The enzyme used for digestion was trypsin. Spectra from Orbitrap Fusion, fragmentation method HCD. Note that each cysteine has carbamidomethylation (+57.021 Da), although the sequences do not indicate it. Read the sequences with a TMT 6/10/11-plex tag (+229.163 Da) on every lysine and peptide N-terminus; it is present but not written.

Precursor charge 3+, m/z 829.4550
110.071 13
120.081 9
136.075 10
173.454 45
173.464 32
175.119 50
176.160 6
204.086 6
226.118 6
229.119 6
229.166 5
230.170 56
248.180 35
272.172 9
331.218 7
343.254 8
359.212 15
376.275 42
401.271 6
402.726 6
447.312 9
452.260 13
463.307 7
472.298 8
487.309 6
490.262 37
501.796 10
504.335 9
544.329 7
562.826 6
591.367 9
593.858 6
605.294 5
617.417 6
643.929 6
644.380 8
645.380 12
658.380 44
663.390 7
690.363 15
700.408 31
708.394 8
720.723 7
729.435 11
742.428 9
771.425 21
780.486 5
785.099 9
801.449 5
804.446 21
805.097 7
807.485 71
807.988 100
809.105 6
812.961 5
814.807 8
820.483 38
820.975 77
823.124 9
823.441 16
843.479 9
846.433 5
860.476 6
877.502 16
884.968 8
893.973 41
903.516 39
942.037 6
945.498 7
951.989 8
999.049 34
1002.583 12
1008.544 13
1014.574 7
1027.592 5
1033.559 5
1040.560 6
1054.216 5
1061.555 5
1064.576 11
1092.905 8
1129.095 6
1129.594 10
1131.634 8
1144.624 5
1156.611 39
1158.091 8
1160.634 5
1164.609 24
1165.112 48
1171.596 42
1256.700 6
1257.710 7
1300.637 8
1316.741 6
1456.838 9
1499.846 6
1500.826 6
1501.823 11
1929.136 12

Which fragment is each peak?
175.119,y(1) +R
490.262,y(4) +SLD
605.294,y(5) +D
846.433,y(7) +LQ
945.498,y(8) +V
1171.596,y(10) +PE
1300.637,y(11) +E
893.973,y(13)^2 +EK
1064.576,y(16)^2 +LLD
359.212,b(1) +E
472.298,b(2) +L
700.408,b(4) +LD
593.858,b(6)^2 +EK
658.380,b(7)^2 +E
771.425,b(9)^2 +PE
877.502,b(11)^2 +VL
999.049,b(13)^2 +QD
1156.611,b(16)^2 +SLD
884.968,y(13)-18^2
1033.559,b(14)-18^2
331.218,a(1)
823.441,precursor-18^3
230.170,intact tag

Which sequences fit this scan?
ELLDEKEPEVLQDSLDR, probability 0.99